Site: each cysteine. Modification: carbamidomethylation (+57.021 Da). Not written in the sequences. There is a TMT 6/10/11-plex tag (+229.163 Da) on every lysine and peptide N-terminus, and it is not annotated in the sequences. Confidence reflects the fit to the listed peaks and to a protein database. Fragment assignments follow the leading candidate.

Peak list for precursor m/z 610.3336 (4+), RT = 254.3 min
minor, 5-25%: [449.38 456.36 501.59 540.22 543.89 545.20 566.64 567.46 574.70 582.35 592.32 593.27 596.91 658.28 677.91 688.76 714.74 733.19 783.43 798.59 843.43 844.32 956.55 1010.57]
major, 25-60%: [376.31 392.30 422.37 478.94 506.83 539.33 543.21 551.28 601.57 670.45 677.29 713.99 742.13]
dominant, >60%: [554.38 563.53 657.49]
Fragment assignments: 376.31 y1+ +K; 539.33 y2+ +Y; 783.43 y4+ +PF; 392.30 y4++; 449.38 y5++ +N; 506.83 y6++ +D; 563.53 y7++ +I; 677.29 y9++ +EV; 742.13 y10++ +E; 798.59 y11++ +L; 545.20 b3+ +SDL; 843.43 b6+ +LNA; 956.55 b7+ +L; 543.21 b8++ +E; 657.49 b10++ +EV; 713.99 b11++ +I; 540.22 y2+ M+1; 844.32 b6+ M+1
Likeliest peptide: SDLLNALEEVIDNPFYK
Confidence: firm
Bonds covered: 10 of 16; Organism: Rattus norvegicus; Precursor neutral mass: 2437.305 Da; Residues the ladder does not order: S1-L3, L4-A6, E9-V10, P14-F15

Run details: Taxonomy: Rattus norvegicus. Sample conditions: strain: Han Wistar (RjHan:WI); time: 12 weeks on diet; diet: CDAA and CSAA animals mixed in one TMT plex. Protease: trypsin. Peptides were fragmented with CID and the spectra were recorded on Orbitrap Fusion Lumos. The fragment scans are low resolution (about ±0.5 m/z).